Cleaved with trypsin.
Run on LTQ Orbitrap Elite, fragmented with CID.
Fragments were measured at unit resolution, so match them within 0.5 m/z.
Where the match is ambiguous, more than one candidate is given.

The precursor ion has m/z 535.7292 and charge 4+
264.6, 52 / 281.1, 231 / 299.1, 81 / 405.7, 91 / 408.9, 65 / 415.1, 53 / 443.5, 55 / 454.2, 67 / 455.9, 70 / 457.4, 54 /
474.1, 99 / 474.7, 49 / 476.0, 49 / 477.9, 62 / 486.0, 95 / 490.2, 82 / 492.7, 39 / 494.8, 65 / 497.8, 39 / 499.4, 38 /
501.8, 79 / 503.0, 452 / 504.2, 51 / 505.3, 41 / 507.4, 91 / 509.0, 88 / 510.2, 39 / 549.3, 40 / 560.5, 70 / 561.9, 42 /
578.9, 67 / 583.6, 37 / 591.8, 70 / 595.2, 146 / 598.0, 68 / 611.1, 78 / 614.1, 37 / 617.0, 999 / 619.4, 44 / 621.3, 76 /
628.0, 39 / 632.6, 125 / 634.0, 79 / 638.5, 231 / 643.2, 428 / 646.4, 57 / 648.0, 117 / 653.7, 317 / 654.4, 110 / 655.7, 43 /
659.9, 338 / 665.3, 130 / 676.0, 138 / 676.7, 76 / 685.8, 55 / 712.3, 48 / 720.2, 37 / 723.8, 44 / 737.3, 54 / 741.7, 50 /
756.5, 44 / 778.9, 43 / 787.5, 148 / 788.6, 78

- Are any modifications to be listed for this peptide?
  Yes (carbamidomethylation on C4, oxidation on M10 and carbamidomethylation on C13).

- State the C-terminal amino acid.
  Lysine, i.e. K.

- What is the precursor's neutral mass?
  Result 2138.888 Da; calc: (m/z − 1.00728) × 4.

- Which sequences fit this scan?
  YENC[Carbamidomethyl]PKDNPM[Oxidation]YYC[Carbamidomethyl]NKK
Reliability: almost certain

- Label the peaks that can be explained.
  617.0: y14+++ or y9++ | 659.9: y15+++ | 787.5: y12++ or b12-H2O++ | 712.3: y5

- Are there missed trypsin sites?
  The enzyme failed to cut after K6 and K15, giving a count of 2.

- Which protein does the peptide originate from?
  Attractin (ATRN, O75882), residues 744 to 759.